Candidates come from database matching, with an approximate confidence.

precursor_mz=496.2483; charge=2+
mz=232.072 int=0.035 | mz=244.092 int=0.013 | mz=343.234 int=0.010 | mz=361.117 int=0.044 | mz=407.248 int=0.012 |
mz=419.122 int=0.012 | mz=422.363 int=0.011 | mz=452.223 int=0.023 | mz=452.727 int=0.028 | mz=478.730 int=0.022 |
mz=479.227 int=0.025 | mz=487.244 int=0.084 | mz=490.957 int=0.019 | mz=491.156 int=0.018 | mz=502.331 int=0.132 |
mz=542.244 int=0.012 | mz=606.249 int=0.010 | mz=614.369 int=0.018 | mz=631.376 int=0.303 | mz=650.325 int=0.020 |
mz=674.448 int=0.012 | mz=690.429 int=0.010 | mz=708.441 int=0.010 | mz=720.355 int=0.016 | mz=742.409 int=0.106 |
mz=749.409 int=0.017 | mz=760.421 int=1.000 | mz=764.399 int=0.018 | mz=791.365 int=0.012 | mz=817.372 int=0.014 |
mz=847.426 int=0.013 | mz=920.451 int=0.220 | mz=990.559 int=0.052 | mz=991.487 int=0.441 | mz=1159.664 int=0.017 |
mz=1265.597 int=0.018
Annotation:
502.331  y(3) +K[hydroxyisobutyryl]LR
631.376  y(4) +E
760.421  y(5) +E
920.451  y(6) +C[Carbamidomethyl]
232.072  b(2) +AC[Carbamidomethyl]
361.117  b(3) +E
817.372  b(6) +EK[hydroxyisobutyryl]L
742.409  y(5)-18
452.223  y(6)-17^2
487.244  p-18^2
991.487  p
419.122  C[Carbamidomethyl]EE internal
Rank 1: AC[Carbamidomethyl]EEK[hydroxyisobutyryl]LR (confidence 90%)
Matched intensity: 85%
Cleavages seen: 5 of 6
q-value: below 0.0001
Protein: Ribosome-binding protein 1 (Rrbp1, Q99PL5)
Neutral mass: 990.482 Da

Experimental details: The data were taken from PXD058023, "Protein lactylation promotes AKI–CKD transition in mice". Sample species: Mus musculus. Recorded for this sample: material: kidney. The digesting enzyme was trypsin. Instrument = timsTOF Pro. Multiply charged fragments may be listed at their singly charged m/z, since the data were charge-deconvoluted.